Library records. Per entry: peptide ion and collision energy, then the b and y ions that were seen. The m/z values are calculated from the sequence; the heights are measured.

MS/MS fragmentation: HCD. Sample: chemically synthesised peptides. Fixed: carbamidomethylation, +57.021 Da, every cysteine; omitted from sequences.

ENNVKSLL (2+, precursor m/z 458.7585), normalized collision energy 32
132.102 100 y1+
244.093 14 b2+
245.186 9 y2+
358.136 12 b3+
457.204 4 b4+
460.313 55 y4+
559.381 14 y5+
672.331 11 b6+
673.424 12 y6+
785.415 4 b7+

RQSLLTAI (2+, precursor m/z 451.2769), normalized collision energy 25
132.102 57 y1+
203.139 47 y2+
243.145 2 b4++
285.167 1 b2+
299.687 3 b5++
304.187 9 y3+
350.211 17 b6++
372.199 2 b3+
385.730 5 b7++
485.283 20 b4+
598.367 52 b5+
699.415 82 b6+
770.452 100 b7+

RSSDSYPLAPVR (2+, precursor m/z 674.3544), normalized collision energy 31
175.119 46 y1+
331.172 5 b3+
371.240 12 y3+
397.177 4 b7++
446.199 92 b4+
489.238 3 b9++
533.231 5 b5+
652.414 21 y6+
696.295 14 b6+
815.477 11 y7+
902.509 100 y8+
906.432 14 b8+
977.469 40 b9+
1104.568 10 y10+
1173.590 18 b11+
1191.600 22 y11+

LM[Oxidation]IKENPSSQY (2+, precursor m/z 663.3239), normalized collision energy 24
182.081 8 y1+
261.127 48 b2+
310.140 46 y2+
374.211 16 b3+
397.172 23 y3+
421.726 4 b7++
465.242 19 b8++
484.204 3 y4+
502.306 6 b4+
508.758 10 b9++
572.787 100 b10++
581.257 52 y5+
606.782 6 y10++
695.299 8 y6+
745.391 59 b6+
824.342 3 y7+
842.444 6 b7+
929.476 41 b8+
952.437 16 y8+
1016.508 57 b9+
1065.521 41 y9+
1144.567 9 b10+
1212.557 3 y10+

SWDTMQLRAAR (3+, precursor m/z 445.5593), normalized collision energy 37
175.119 48 y1+
237.151 3 y4++
246.156 7 y2+
274.119 15 b2+
293.693 2 y5++
317.193 16 y3+
357.722 6 y6++
423.242 18 y7++
473.766 82 y8++
531.280 100 y9++
586.378 2 y5+
624.319 5 y10++
714.437 3 y6+

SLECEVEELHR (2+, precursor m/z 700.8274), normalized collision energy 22
175.119 26 y1+
201.123 36 b2+
312.178 34 y2+
330.166 21 b3+
425.262 18 y3+
490.197 8 b4+
536.248 44 y8++
554.305 25 y4+
600.769 100 y9++
619.239 13 b5+
657.311 11 y10++
683.347 63 y5+
718.308 14 b6+
782.416 44 y6+
847.350 8 b7+
911.458 34 y7+
976.393 9 b8+
1071.489 46 y8+
1089.477 8 b9+
1200.531 27 y9+
1226.536 14 b10+

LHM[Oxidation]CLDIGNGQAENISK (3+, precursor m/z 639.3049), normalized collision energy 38
147.113 26 y1+
234.145 73 y2+
251.150 67 b2+
279.612 5 b4++
336.154 2 b5++
347.229 18 y3+
393.667 17 b6++
398.186 33 b3+
461.272 38 y4+
558.216 48 b4+
564.252 4 b10++
590.314 35 y5+
661.352 71 y6+
671.300 21 b5+
728.321 1 b13++
786.327 100 b6+
789.410 9 y7+
846.432 23 y8+
899.411 13 b7+
956.433 8 b8+
960.474 8 y9+
1017.496 13 y10+

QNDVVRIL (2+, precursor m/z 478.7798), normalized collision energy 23
132.102 39 y1+
243.109 9 b2+
245.186 8 y2+
356.690 4 b6++
358.136 8 b3+
401.287 51 y3+
413.233 13 b7++
500.355 100 y4+
599.424 27 y5+
714.451 52 y6+
825.458 15 b7+
828.494 53 y7+

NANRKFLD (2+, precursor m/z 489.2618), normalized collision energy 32
134.045 38 y1+
186.087 29 b2+
247.129 46 y2+
366.201 100 b6++
396.722 12 y6++
422.743 68 b7++
432.240 61 y7++
456.231 26 b4+
584.326 84 b5+
678.393 16 y5+
731.395 66 b6+
792.436 63 y6+
863.473 17 y7+

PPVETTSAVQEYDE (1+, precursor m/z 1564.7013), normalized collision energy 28
294.181 13 b3+
423.224 31 b4+
524.271 20 b5+
625.319 23 b6+
683.252 5 y5+
712.351 20 b7+
782.320 3 y6+
783.388 49 b8+
882.457 100 b9+
1010.515 36 b10+
1139.558 54 b11+
1142.485 3 y10+
1302.621 22 b12+
1417.648 46 b13+
1467.649 5 y13+

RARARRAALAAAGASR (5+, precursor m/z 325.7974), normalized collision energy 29
167.098 6 y3++
175.119 19 y1+
195.608 3 y4++
228.146 3 b2+
231.127 2 y5++
262.151 76 y2+
280.179 2 b7+++
303.858 11 b8+++
333.188 31 y3+
341.553 28 b9+++
365.232 96 b10+++
384.247 1 b3+
388.911 92 b11+++
390.210 100 y4+
412.590 15 b12+++
431.597 15 b13+++
455.284 2 b4+
461.247 14 y5+
511.826 9 b9++
547.344 26 b10++
582.863 9 b11++